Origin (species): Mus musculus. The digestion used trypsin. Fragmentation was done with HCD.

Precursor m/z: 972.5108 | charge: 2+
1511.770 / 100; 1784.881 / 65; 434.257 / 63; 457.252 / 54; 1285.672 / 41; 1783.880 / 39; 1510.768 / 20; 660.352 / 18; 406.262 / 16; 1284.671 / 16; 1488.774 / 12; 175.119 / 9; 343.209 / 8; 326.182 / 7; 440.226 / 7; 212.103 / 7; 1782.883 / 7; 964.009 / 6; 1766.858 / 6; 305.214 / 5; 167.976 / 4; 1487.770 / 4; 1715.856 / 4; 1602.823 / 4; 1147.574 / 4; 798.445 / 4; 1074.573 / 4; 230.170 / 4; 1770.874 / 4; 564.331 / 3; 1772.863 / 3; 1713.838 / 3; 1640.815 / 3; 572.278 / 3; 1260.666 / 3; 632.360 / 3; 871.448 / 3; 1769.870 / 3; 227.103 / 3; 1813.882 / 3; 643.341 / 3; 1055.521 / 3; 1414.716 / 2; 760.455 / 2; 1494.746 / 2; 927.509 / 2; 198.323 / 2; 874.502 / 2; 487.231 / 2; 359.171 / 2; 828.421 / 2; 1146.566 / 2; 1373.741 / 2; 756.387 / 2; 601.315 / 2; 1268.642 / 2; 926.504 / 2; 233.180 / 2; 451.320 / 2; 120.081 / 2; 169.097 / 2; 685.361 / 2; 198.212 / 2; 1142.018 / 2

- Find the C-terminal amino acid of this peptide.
  R, arginine.

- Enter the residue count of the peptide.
  Its length is 14 residues.

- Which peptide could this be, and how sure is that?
  [TMTpro]-EPEPNFQLLDNPAR (confidence 99%)

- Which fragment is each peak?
  434.257 [b1], 457.252 [y4], 1510.768 [y13], 660.352 [b3], 406.262 [a1], 1284.671 [y11], 175.119 [y1], 343.209 [y3], 326.182 [y3-NH3], 440.226 [y4-NH3], 212.103 [PN internal], 305.214 [whole tag], 1487.770 [b10], 798.445 [y7], 572.278 [y5], 632.360 [a3], 871.448 [b5], 227.103 [PE internal], 927.509 [y8 M+1], 487.231 [PNFQ internal], 359.171 [PNF internal], 1146.566 [b7], 926.504 [y8], 120.081 [immonium F], 169.097 [PA internal], 685.361 [y6]

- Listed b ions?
  b1, b3, b5, b7 and b10.

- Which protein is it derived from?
  26S proteasome non-ATPase regulatory subunit 1 (Psmd1, Q3TXS7), residues 870 to 883; number of other genes with the same peptide: 1.

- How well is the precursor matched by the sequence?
  The calculated m/z is 972.5109, so the error is -0.1 ppm.

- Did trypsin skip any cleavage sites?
  No missed cleavages.